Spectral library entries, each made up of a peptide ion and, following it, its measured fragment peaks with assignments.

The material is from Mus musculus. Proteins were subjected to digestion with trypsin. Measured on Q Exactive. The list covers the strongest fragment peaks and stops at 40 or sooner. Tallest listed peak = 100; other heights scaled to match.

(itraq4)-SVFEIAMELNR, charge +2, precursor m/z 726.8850
110.071;12%
120.081;23% (Imm-F)
136.076;18%
145.109;35% (whole tag)
158.092;13% (y1-NH3)
159.092;16%
175.119;73% (y1)
204.146;24% (a1)
232.141;81% (b1)
255.109;11%
261.090;10% (internal ME)
263.139;13%
272.136;16% (y2-NH3)
277.118;14% (internal FE)
289.162;10% (y2)
291.214;18%
303.214;21% (a2)
331.210;51% (b2)
332.127;16% (internal AME)
385.219;13% (y3-NH3)
390.202;10% (internal FEI)
402.246;35% (y3)
445.210;13% (internal EIAM)
450.284;26% (a3)
463.218;10%
478.278;34% (b3)
531.288;10% (y4)
579.327;11% (a4)
607.321;65% (b4)
662.329;23% (y5)
703.355;17%
720.406;21% (b5)
733.367;62% (y6)
791.443;25% (b6)
846.451;61% (y7)
975.493;52% (y8)
1122.561;86% (y9)
1221.630;40% (y10)
1291.644;9%
1308.662;100%
Assignment confidence: firm, 99%